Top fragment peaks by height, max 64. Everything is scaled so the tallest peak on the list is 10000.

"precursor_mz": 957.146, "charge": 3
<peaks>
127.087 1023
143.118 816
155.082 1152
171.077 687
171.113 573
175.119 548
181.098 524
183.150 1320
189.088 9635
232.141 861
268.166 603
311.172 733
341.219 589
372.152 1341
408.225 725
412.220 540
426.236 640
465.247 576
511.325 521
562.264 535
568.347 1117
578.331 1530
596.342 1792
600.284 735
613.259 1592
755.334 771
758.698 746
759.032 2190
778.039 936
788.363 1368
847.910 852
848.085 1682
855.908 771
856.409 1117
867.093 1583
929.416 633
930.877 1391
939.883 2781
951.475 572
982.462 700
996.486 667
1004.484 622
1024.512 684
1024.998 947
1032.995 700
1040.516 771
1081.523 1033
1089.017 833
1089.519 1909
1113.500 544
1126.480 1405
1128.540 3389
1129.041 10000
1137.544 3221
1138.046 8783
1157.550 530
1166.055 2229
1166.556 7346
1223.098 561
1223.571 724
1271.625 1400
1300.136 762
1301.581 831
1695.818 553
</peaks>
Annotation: 1129.041 [y26-NH3++] | 1128.540 [y26-H2O++] | 1137.544 [y26++] | 1166.055 [y27++] | 1089.519 [y25++ isotope] | 596.342 [b7] | 578.331 [b7-H2O] | 568.347 [a7] | 856.409 [y19++ isotope] | 1089.017 [y25++] | 143.118 [a2] | 1040.516 [y12] | 855.908 [y19++] | 311.172 [b4-H2O] | 408.225 [b5-H2O] | 1223.571 [y14-NH3] | 426.236 [b5] | 268.166 [internal GPI] | 171.113 [b2] | 951.475 [precursor-NH3+++] | 175.119 [y1] | 1157.550 [y27-NH3++]
Rank 1: GLTGPIGPP(+15.99)GPAGAP(+15.99)GDKGEAGPSGP(+15.99)AGPTGAR
Reliability: very low, 10%
Next best: GLTGPIGPP(+15.99)GPAGAP(+15.99)GDKGEAGPSGPAGP(+15.99)TGAR - very low, 10%; GLTGPIGPP(+15.99)GPAGAP(+15.99)GDKGEAGP(+15.99)SGPAGPTGAR - very low, 10%

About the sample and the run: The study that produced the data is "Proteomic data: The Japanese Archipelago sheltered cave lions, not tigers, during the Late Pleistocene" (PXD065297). Sample details: organism: Panthera tigris; material: bone; setting: modern museum specimen; extract: ammonium bicarbonate extraction, trypsin digestion. The protease here was trypsin. Data were collected with HCD fragmentation on Orbitrap Exploris 480.